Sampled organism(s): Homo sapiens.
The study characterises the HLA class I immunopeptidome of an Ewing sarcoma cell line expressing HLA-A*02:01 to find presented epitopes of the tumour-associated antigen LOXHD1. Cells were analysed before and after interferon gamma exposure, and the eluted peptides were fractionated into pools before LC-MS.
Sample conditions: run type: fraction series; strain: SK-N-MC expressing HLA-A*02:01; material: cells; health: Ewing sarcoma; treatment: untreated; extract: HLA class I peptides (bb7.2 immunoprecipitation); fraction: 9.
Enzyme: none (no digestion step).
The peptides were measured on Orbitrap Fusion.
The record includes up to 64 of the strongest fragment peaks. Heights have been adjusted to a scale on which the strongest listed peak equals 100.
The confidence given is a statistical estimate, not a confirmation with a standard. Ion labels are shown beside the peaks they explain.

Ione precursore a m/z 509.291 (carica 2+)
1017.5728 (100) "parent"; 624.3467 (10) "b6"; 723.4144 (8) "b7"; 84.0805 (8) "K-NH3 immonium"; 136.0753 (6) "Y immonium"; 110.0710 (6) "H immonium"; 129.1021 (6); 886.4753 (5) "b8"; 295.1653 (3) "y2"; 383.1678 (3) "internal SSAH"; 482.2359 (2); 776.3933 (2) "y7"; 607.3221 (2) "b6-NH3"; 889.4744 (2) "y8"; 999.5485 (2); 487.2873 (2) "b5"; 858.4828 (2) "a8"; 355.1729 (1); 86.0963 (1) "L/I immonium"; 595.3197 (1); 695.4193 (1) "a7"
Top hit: KLSSAHVYL 0.99
Intensity explained: 93%
Source protein: Coiled-coil domain-containing protein 25 (CCDC25, Q86WR0)
Position in protein: 44-52
Measured neutral mass: 1016.567 Da